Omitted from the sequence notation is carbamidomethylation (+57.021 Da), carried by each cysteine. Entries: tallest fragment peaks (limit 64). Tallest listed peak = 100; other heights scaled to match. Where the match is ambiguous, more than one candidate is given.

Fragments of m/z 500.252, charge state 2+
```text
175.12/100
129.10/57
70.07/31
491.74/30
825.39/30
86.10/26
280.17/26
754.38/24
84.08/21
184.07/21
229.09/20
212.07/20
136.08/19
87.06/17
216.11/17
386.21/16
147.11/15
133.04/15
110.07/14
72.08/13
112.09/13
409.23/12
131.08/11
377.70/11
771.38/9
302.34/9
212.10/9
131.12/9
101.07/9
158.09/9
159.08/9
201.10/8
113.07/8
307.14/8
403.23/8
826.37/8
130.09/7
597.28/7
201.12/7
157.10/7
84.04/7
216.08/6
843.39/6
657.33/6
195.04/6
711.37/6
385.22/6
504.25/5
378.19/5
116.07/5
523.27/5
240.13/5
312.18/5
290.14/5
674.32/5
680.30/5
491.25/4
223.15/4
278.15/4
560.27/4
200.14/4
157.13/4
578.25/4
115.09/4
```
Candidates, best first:
#1 NNPDRLDR, confident
Matched intensity: 51% | Bonds covered: 5 of 7 | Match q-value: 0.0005 | Neutral mass: 998.489 Da | Stretches of unproven order: P3-D4
Peak annotations:
70.07: immonium P
86.10: immonium L/I
87.06: a1
112.09: immonium R-NH3
158.09: y1-NH3
175.12: y1
201.10: a2
212.07: b2-NH3
212.10: internal NP
229.09: b2
280.17: y4 2+
290.14: y2
377.70: y6-NH3 2+
385.22: y3-H2O
386.21: y6 2+
403.23: y3
491.25: precursor-H2O 2+
491.74: precursor-NH3 2+
597.28: b5
657.33: y5-NH3
754.38: y6-NH3
825.39: b7

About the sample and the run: Sample source (organism): Giardia duodenalis assemblage B. The sample: strain: WBC6; material: trophozoites; genotype: wild type (untransfected); medium: modified TYI-S-33. The protease used was trypsin. MS/MS on Q Exactive HF, fragmentation by HCD.